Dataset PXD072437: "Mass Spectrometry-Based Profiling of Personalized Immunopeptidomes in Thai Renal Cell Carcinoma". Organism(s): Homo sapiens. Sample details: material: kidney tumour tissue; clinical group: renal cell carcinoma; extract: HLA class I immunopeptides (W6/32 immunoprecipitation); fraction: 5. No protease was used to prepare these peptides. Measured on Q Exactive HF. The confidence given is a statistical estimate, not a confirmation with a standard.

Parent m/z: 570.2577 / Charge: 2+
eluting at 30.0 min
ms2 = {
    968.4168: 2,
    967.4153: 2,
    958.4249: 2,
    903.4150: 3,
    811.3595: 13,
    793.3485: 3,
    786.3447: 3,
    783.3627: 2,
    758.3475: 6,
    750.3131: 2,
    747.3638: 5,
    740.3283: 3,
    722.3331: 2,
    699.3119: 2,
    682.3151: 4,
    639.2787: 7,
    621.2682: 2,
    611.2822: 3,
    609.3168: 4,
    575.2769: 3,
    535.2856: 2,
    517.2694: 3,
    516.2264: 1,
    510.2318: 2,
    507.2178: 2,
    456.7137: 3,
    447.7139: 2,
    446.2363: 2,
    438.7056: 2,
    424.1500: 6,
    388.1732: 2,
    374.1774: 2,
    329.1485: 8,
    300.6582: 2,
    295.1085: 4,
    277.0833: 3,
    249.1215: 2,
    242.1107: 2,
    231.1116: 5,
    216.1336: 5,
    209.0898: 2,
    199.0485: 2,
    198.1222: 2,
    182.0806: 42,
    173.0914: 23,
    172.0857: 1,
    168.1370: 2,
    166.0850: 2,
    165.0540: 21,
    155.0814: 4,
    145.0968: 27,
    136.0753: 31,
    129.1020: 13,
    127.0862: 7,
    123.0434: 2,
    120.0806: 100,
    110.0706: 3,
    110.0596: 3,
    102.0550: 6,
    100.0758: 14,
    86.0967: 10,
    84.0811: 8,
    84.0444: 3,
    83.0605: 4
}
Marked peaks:
182.08,y1
329.15,y2
967.42,y7
173.09,b2
535.29,b5
682.32,b6
811.36,b7
958.42,b8
903.42,y7-CH4SO
155.08,b2-H2O
242.11,b3-H2O
517.27,b5-H2O
747.36,b7-CH4SO
793.35,b7-H2O
145.10,a2
783.36,a7
198.12,SK-H2O internal
216.13,SK internal
277.08,M(ox)E internal
295.11,FM(ox) internal
424.15,FM(ox)E internal
510.23,SKFM(ox) internal
84.04,imm E-H2O
84.08,imm K-NH3
102.06,imm E
120.08,imm F
136.08,imm Y
968.42,y7 iso1
Proposed peptides: {"ATSKFM(ox)EFY": "99%"}
Formula: C53H74N10O16S | Monoisotopic mass: 1138.5005 Da | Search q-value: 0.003 | Protein: Endothelin-1 receptor (EDNRA, P25101) | Location: 243-251